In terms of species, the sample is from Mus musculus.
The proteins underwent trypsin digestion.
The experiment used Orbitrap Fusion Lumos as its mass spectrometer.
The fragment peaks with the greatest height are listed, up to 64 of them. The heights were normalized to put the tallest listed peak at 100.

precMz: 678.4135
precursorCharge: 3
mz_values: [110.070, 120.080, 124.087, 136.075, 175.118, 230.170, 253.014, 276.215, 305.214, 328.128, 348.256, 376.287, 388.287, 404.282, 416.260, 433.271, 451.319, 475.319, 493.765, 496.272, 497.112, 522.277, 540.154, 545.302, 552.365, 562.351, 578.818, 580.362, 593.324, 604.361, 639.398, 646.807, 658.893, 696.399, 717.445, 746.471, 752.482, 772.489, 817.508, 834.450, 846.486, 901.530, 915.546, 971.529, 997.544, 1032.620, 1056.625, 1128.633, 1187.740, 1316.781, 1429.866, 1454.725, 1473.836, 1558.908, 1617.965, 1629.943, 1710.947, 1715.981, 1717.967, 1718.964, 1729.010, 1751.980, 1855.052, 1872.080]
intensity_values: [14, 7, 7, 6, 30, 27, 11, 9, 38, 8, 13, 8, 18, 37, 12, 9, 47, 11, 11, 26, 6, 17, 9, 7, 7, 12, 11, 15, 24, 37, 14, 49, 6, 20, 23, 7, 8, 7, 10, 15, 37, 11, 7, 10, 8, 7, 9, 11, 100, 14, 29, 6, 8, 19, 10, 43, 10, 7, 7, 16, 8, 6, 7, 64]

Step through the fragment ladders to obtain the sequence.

Precursor record: m/z 678.4135 | charge 3+ | neutral mass 2032.219 Da.

y ladder as read from the C-terminus, with water plus a proton (19.018) as the base:
y1 175.118: +156.100 = R
y3 416.260: +241.142 = a gap that could be L/I + Q
y4 545.302: +129.042 = E
y(n) 1187.740: +642.438 = a stretch of undetermined residues
y(n) 1316.781: +129.041 = E
y(n) 1429.866: +113.085 = L/I
y(n) 1558.908: +129.042 = E
y(n) 1629.943: +71.035 = A
Last y -> MH+ (whole peptide): 403.28 = V with the terminal +304.21

b ions, from the N-terminus, starting at a proton (1.007):
b1 404.282: +403.275 = V with the terminal +304.21
b2 475.319: +71.037 = A
b3 604.361: +129.042 = E
b4 717.445: +113.084 = L/I
b5 846.486: +129.041 = E
b7 1056.625: +210.139 = a gap that could be L/I + P
b9 1617.965: +561.340 = a gap that could be E + K(+304.21)
From the end of the b ladder to the whole peptide (MH+, less water): 397.25 = a stretch of undetermined residues

Between the cleavages of b 1056.625 and y 545.302, by the precursor mass: 432.31 = K(+304.21)

Reading, N- to C-terminus: [TMTpro]-VAELE[210.139]K[TMTpro]E[241.142]R (unresolved stretches are given as masses). L is written for L/I.

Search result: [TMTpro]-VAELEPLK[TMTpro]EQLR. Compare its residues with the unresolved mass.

The gap of 210.139 is PL, calculated 210.137.
The gap of 241.142 is QL, calculated 241.143.
Whole peptide: calculated 2032.218 Da, measured 2032.219.

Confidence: 0.99
Assignments: 175.12 is y1 | 305.21 is cleaved tag | 376.29 is a1 | 404.28 is b1 | 416.26 is y3 | 475.32 is b2 | 545.30 is y4 | 604.36 is b3 | 658.89 is y8++ | 717.45 is b4 | 772.49 is internal EPLK[TMTpro] | 846.49 is b5 | 1056.63 is b7 | 1187.74 is y7 | 1316.78 is y8 | 1429.87 is y9 | 1558.91 is y10 | 1617.97 is b9 | 1629.94 is y11 | 1729.01 is b10-NH3